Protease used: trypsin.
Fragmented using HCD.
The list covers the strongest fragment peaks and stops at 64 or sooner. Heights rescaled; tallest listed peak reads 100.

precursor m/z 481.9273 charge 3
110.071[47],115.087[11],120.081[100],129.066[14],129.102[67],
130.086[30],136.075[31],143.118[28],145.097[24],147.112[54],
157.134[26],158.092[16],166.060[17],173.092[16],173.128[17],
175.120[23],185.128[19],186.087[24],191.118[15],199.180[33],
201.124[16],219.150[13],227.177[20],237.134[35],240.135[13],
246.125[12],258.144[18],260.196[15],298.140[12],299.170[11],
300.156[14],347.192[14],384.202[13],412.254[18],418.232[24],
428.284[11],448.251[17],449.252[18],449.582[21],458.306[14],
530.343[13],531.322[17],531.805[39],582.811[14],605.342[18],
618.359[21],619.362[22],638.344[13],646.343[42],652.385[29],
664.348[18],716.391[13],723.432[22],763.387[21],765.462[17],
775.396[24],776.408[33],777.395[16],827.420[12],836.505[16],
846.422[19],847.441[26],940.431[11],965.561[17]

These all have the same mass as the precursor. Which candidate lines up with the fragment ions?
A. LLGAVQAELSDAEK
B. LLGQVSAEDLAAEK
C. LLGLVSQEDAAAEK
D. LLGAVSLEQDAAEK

Answer: B, LLGQVSAEDLAAEK. b and y ions matched to peaks: 3 for A, 9 for B, 4 for C and 4 for D.

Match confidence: 99%
Fragment assignments: y1 = 147.112, y3 = 347.192, y4 = 418.232, y5 = 531.322, y6 = 646.343, y7 = 775.396, y8 = 846.422, b2 = 227.177, b4 = 412.254, y1-H2O = 129.102, y1-NH3 = 130.086, y2-H2O = 258.144, a2 = 199.180, int LGQ = 299.170, int DLA = 300.156